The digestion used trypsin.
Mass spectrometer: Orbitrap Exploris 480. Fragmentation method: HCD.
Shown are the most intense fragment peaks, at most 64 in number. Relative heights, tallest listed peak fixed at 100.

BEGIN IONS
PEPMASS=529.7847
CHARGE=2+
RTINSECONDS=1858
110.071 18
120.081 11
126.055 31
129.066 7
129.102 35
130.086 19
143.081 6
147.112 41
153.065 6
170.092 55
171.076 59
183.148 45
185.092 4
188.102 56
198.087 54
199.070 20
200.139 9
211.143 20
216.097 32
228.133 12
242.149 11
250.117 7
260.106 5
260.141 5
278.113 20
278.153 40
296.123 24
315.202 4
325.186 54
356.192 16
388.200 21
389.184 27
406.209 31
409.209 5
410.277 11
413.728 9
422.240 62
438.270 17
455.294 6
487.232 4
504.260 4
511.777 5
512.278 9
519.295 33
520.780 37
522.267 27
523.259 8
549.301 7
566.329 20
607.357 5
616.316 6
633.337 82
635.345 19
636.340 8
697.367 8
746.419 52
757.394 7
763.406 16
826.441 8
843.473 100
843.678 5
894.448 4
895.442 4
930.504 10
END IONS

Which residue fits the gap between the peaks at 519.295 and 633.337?
The gap equals 114.042 and corresponds to asparagine (N), which has a residue mass of 114.043.

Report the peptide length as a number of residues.
Peptide length = 9 residues.

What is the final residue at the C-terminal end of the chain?
Residue: lysine (K).

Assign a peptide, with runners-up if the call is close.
{"QSPLNIQMK": "almost certain"}

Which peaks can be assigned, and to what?
mz,ion
843.47,y7
633.34,y5
422.24,y7++
188.10,a2
325.19,int. PLN
198.09,b2-H2O
746.42,y6
183.15,int. PL-CO
147.11,y1
278.15,y2
520.78,precursor-H2O++
129.10,y1-H2O
519.30,y4
216.10,b2
406.21,y3
522.27,b5-H2O
389.18,y3-NH3
296.12,b3-NH3
388.20,y3-H2O
566.33,int. PLNIQ
211.14,int. PL
199.07,b2-NH3
635.35,b6-H2O
130.09,y1-NH3
438.27,int. PLNI
356.19,int. NIQ
763.41,b7-H2O
228.13,int. LN
242.15,int. IQ
930.50,y8
413.73,y7-NH3++
200.14,int. LN-CO
697.37,int. PLNIQM
826.44,y7-NH3
616.32,y5-NH3
409.21,b4-NH3
260.11,int. QM
260.14,y2-H2O
487.23,int. NIQM
185.09,int. SP
894.45,b8-H2O

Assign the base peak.
The ion at m/z 843.473 is y7, corresponding to the last 7 residues (PLNIQMK), charge 1+.